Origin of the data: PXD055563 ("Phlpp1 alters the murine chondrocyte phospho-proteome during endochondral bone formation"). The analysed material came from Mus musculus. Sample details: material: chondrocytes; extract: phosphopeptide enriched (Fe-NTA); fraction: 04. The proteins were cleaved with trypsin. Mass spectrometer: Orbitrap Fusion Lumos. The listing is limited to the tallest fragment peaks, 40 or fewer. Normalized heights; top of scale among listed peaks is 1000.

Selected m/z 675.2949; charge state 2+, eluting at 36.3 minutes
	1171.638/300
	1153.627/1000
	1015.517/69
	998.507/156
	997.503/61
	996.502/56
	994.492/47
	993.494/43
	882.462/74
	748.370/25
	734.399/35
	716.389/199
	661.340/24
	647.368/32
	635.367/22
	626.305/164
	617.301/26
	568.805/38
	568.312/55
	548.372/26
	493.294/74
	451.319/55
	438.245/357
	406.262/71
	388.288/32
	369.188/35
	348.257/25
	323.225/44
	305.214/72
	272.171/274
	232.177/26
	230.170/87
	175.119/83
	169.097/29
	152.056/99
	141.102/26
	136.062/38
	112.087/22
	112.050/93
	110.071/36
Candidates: {"(+304.21)-TSPGS(+79.97)PS(+79.97)PR": "99%"}
Modifications: a TMTpro tag on the N-terminus, phosphorylation on S5 and phosphorylation on S7; Formula: C44[13C]7H87N13[15N]2O23P2; Precursor mass error: +0.2 ppm; Explained intensity: 33%; Bond coverage: 5 of 8; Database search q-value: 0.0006; Order not shown by the fragments: P3-G4, S5-S7
What each peak is: 112.087 is immonium R-NH3, 175.119 is y1, 272.171 is y2, 305.214 is tag ion, 406.262 is b1, 438.245 is y4-H3PO4, 493.294 is b2, 626.305 is p-H3PO4 2+, 647.368 is b4, 716.389 is b5-H3PO4